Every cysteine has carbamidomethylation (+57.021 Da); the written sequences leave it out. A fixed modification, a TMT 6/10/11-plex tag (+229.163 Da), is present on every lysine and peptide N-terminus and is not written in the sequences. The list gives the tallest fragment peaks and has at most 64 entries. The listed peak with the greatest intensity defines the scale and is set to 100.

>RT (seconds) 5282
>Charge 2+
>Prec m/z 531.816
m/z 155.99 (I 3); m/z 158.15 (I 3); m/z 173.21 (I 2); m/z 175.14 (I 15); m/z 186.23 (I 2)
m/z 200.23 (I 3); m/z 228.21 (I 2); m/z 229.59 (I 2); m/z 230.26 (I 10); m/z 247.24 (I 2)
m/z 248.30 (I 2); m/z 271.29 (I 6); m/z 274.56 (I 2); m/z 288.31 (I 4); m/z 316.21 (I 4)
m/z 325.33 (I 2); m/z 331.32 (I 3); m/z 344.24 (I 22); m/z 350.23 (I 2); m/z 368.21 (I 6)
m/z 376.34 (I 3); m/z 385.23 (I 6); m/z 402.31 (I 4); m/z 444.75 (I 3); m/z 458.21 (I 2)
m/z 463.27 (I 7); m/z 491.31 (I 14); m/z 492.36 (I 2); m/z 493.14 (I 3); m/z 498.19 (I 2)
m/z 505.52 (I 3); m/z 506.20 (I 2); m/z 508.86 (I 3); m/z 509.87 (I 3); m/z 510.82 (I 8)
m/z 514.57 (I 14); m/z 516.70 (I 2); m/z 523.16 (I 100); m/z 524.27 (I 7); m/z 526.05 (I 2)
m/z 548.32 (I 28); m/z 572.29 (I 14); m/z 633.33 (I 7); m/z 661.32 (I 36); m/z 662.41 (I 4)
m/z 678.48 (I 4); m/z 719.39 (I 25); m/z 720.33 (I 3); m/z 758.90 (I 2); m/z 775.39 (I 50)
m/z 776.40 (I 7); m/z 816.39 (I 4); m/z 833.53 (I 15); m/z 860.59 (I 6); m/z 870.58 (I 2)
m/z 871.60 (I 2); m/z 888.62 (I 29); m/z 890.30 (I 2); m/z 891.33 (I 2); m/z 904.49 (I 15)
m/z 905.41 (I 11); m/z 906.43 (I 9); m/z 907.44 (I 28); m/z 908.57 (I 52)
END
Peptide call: NFGINLR (0.99)
Modified residues: only the fixed ones
Monoisotopic mass: 1061.6185 Da
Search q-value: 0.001
Protein match: 60S ribosomal protein L18a (PAPYR_6973, A0ABQ8UL49)
Protein positions: 72-78
Protein's organism: Paratrimastix pyriformis
Annotation: y1-NH3 at 158.15; y1 at 175.14; y2-NH3 at 271.29; y2 at 288.31; a1 at 316.21; b1 at 344.24; y3-NH3 at 385.23; y3 at 402.31; a2 at 463.27; b2 at 491.31; b2 isotope at 492.36; precursor-H2O 2+ at 523.16; b3 at 548.32; y5 at 572.29; b4 at 661.32; b4 isotope at 662.41; y6 at 719.39; y6 isotope at 720.33; b5 at 775.39; b5 isotope at 776.40; a6 at 860.59; b6 at 888.62

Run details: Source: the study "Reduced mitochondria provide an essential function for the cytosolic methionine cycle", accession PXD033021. Sample species: Paratrimastix pyriformis. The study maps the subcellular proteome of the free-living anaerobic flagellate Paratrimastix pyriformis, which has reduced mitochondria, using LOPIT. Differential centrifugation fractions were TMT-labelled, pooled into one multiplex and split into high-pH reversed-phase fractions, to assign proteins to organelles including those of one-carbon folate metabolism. Experimental condition: material: cells; tmt channels: differential centrifugation subcellular fractions (LOPIT). The protease here was trypsin. Spectra were acquired by CID fragmentation; the instrument was Orbitrap Fusion. Expect fragment mass errors of up to 0.5 m/z.